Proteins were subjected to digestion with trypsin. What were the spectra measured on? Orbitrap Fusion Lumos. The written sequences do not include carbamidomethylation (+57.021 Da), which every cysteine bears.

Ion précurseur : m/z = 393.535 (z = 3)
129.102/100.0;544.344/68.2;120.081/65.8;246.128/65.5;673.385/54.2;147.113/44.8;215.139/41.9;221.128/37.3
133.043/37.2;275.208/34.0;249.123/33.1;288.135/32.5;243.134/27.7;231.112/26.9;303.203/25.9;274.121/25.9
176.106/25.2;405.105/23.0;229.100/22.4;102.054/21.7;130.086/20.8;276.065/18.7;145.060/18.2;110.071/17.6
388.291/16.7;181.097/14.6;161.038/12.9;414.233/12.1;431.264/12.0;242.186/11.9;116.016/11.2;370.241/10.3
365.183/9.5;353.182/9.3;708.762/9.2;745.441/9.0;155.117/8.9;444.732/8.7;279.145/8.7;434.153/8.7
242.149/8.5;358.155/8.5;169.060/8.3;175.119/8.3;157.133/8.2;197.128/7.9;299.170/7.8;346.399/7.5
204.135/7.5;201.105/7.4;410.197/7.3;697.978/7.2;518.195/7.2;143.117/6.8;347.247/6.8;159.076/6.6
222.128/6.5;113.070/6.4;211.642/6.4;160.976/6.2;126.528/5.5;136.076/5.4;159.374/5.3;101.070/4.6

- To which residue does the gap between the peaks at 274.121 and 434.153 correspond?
  The peaks are 160.032 apart, matching cysteine (C) with carbamidomethylation with residue mass 160.031.

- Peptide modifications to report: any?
  No modification to report.

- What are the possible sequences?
  CLCDEIIKK 98%

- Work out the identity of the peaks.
  y1-H2O at 129.102; a2 at 246.128; y1 at 147.113; a1 at 133.043; y2 at 275.208; b2 at 274.121; int. CDE at 405.105; immonium E at 102.054; y1-NH3 at 130.086; y3 at 388.291; y6 at 745.441; y7-NH3++ at 444.732; b3 at 434.153

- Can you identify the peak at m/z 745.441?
  The ion y6 accounts for m/z 745.441: the last 6 residues (DEIIKK), charge 1+.

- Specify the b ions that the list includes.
  b2 and b3.

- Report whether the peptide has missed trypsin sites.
  Number missed: 1, directly after K8.

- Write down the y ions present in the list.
  y1, y2, y3 and y6.